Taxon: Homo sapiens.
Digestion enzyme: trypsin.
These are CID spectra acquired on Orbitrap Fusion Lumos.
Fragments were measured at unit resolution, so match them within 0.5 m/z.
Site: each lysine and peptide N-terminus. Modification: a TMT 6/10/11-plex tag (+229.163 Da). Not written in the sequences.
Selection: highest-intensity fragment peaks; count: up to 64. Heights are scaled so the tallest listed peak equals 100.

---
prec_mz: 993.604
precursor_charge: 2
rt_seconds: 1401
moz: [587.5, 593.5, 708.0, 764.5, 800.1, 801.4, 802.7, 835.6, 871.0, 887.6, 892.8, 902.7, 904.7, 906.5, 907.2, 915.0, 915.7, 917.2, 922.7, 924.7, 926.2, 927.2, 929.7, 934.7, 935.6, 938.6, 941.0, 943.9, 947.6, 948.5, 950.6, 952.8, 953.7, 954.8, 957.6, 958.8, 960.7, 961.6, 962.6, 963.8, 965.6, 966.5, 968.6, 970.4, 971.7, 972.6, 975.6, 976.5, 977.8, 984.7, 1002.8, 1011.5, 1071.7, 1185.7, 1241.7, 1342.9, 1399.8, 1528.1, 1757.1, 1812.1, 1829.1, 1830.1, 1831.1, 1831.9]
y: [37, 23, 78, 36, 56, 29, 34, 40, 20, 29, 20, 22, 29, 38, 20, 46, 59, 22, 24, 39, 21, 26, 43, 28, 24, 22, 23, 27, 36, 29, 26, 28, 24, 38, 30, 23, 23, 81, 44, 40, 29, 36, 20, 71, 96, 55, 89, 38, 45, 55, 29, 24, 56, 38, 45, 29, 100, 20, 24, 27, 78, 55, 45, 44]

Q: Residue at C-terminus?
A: Arginine [R].

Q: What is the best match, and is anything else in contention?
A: KGTGIAAQTAGIAAAAR
Estimated probability: 99%

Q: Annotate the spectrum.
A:
y9: 801.4
y10: 929.7
y12: 1071.7
y14: 1241.7
y15: 1342.9
y16: 1399.8
b1: 587.5
b4: 802.7
b5: 915.7
b8: 1185.7
b11^2: 708.0
b12: 1528.1
b12^2: 764.5
b13^2: 800.1
b14^2: 835.6
b15^2: 871.0
b16: 1812.1
b6-H2O: 968.6
a5: 887.6
p-H2O^2: 984.7

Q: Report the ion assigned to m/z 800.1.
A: At m/z 800.1: b13^2, corresponding to the first 13 residues (KGTGIAAQTAGIA), charge 2+.

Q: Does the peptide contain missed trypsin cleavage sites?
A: Missed cleavages: 1; C-terminal to K1.